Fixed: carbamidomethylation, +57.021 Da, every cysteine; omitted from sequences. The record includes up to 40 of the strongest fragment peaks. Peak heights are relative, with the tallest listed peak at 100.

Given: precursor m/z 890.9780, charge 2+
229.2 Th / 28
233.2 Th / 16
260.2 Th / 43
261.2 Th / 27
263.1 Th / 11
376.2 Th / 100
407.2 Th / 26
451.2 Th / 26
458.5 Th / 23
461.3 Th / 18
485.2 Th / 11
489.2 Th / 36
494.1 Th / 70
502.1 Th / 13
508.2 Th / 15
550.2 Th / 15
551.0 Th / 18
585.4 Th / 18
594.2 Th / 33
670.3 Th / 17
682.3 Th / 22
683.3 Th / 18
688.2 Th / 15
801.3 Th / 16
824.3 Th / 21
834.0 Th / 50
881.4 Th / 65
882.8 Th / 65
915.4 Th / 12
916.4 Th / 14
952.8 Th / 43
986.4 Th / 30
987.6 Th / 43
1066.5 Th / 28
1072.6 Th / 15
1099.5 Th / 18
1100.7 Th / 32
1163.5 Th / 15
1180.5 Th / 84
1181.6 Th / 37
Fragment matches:
y(2) +LK	260.2
y(3) +F	407.2
y(4) +T	508.2
y(6) +SS	682.3
b(4)	502.1
b(6) +SV	688.2
b(7) +L	801.3
b(8) +N	915.4
b(8)^2+	458.5
b(9) +A	986.4
b(10) +I	1099.5
b(4)-NH3	485.2
b(6)-H2O	670.3
precursor-NH3^2+	882.8
Leading candidate: DRTESVLNAISSTFLK, probability 99%
Chemical formula: C77H129N21O27
Precursor mass error: +2.7 ppm
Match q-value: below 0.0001
Protein match: Teichuronic acid biosynthesis protein TuaF (tuaF, O32269)
Residues: 114-129
Stretches of unproven order: D1-E4, S5-V6, L15-K16

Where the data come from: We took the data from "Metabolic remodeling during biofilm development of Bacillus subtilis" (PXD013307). Taxon: Bacillus subtilis subsp. subtilis NCIB 3610 = ATCC 6051 = DSM 10. Recorded for this sample: strain: NCIB 3610; material: pellicle biofilm cells; time: 32 h. enzyme=trypsin. Method used for fragmentation: HCD. Fragments were measured at unit resolution, so match them within 0.5 m/z.